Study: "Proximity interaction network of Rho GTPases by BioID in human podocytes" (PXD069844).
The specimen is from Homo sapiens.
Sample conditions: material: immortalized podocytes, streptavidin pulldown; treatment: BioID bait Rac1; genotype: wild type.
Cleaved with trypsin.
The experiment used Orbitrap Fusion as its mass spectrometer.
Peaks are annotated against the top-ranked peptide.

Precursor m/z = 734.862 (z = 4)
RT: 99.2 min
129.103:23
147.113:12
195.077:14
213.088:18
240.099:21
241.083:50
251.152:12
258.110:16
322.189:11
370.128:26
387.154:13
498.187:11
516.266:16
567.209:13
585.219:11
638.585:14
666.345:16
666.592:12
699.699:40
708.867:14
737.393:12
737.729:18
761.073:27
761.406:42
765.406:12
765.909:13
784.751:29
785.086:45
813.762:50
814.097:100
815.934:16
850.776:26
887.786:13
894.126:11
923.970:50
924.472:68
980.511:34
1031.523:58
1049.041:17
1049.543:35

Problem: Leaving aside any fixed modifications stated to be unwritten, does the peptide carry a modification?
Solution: Yes, namely cyclisation to pyroglutamate on the N-terminus.

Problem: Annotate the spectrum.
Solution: 147.11 is y1; 1031.52 is y9; 516.27 is y9++; 708.87 is y12++; 765.41 is y13++; 815.93 is y14++; 923.97 is y16++; 980.51 is y17++; 1049.04 is y18++; 699.70 is y18+++; 737.39 is y19+++; 761.07 is y20+++; 784.75 is y21+++; 813.76 is y22+++; 241.08 is b2; 370.13 is b3; 498.19 is b4; 585.22 is b5; 129.10 is y1-H2O; 567.21 is b5-H2O; 213.09 is a2; 240.10 is int(EQ-H2O); 251.15 is int(IH); 258.11 is int(EQ); 322.19 is int(AIH); 387.15 is int(EEQ); 737.73 is y19+++ M+1; 761.41 is y20+++ M+1; 765.91 is y13++ M+1; 785.09 is y21+++ M+1; 814.10 is y22+++ M+1; 924.47 is y16++ M+1; 1049.54 is y18++ M+1

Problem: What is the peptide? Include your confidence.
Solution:
1) [-17.0265]-QEEQSAAIHISETLEQKPHFESSTVK, probability 99%

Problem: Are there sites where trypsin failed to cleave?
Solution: Missed sites: 0.

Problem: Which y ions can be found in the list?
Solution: y1, y9, y12, y13, y14, y16, y17, y18, y19, y20, y21 and y22.